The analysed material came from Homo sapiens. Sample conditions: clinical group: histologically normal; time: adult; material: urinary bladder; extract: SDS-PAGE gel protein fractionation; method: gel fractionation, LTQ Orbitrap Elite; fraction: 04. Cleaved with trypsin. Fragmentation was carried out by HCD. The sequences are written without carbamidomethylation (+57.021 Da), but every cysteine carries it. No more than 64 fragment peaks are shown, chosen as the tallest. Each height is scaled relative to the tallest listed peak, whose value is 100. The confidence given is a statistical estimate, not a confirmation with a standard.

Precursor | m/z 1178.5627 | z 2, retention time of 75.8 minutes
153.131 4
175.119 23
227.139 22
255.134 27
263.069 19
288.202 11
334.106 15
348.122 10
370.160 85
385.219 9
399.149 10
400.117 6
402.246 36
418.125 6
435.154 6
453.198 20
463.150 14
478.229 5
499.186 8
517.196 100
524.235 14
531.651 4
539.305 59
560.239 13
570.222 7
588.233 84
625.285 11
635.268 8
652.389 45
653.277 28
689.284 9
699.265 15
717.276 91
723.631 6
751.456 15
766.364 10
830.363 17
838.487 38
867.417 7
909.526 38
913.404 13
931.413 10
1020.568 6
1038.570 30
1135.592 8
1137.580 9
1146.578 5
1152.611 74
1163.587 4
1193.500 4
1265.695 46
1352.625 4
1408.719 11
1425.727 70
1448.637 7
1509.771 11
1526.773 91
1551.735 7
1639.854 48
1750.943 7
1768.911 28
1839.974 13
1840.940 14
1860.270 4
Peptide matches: {"[Acetyl]-VEDMAELTCLNEASVLHNLR": "secure, 99%"}
Precursor mass error: -3.8 ppm | Intensity explained: 70% | Bonds covered: 16 of 19 | Taxon: Homo sapiens
Labelled peaks:
- y1, 175.119
- y2, 288.202
- y3-NH3, 385.219
- y3, 402.246
- b4-H2O, 499.186
- b4, 517.196
- y4, 539.305
- a5, 560.239
- b5-H2O, 570.222
- b5, 588.233
- y5, 652.389
- a6, 689.284
- b6-H2O, 699.265
- b6, 717.276
- y6, 751.456
- b7, 830.363
- y7, 838.487
- y8, 909.526
- b8-H2O, 913.404
- b8, 931.413
- y9, 1038.570
- y10-NH3, 1135.592
- y10, 1152.611
- y11, 1265.695
- y12, 1425.727
- y13, 1526.773
- y14, 1639.854
- y15, 1768.911